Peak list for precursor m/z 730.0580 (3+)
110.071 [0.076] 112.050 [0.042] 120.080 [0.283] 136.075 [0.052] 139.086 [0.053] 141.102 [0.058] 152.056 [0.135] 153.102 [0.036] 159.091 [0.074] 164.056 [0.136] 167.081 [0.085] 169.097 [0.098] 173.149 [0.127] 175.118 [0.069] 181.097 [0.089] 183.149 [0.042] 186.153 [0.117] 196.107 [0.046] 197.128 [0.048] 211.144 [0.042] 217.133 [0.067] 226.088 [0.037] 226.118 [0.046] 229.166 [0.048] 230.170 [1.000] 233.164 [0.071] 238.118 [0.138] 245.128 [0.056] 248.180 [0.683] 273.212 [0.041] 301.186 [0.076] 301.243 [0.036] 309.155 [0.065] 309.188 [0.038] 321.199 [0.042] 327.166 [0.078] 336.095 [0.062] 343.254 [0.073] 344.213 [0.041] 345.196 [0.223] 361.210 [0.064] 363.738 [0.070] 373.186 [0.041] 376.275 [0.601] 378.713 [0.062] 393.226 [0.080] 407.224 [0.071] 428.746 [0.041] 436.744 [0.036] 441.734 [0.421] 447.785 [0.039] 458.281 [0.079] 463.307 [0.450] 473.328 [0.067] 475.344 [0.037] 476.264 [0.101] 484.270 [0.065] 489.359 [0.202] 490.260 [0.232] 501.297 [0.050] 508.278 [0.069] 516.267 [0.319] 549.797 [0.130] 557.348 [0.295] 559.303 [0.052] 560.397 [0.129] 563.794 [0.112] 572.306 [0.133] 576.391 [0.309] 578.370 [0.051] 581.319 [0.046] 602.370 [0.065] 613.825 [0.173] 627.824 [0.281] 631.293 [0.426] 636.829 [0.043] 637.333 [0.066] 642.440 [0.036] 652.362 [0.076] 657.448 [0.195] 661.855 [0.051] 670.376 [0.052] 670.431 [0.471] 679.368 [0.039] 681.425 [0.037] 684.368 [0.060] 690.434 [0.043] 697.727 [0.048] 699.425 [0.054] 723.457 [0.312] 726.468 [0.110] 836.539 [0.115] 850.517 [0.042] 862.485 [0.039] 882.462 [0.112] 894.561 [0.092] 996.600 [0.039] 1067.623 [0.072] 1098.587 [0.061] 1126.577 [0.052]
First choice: [+229.1629]-DRPASGS[+79.9663]PFQLFLSK[+229.1629]
Probability: 99%
Other candidates: none
Mods: a TMT 6/10/11-plex tag on the N-terminus, phosphorylation on S7 and a TMT 6/10/11-plex tag on K15
Mass error: +1.2 ppm
Explained intensity: 40%
Backbone bonds with an ion: 9 of 14
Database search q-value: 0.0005
Measured neutral mass: 2187.152 Da
Fragment ions:
mz,ion
376.275,y1
463.307,y2
576.391,y3
723.457,y4
836.539,y5
345.196,b1
501.297,b2
378.713,b5^2
407.224,b6^2
484.270,b2-NH3
581.319,b3-NH3
652.362,b4-NH3
882.462,b7-H3PO4
441.734,b7-H3PO4^2
490.260,b8-H3PO4^2
1126.577,b9-H3PO4
563.794,b9-H3PO4^2
627.824,b10-H3PO4^2
684.368,b11-H3PO4^2
373.186,int(PFQ)
120.080,Imm-F
230.170,cleaved tag

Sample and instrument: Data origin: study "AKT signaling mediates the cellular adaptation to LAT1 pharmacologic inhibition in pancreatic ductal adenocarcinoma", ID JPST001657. organism=Homo sapiens. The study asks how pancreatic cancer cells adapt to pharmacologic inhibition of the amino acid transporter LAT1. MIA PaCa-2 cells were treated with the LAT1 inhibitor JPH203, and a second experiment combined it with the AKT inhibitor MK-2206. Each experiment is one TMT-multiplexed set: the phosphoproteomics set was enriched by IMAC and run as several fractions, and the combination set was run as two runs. Proteins were digested with trypsin. Instrument: Q Exactive.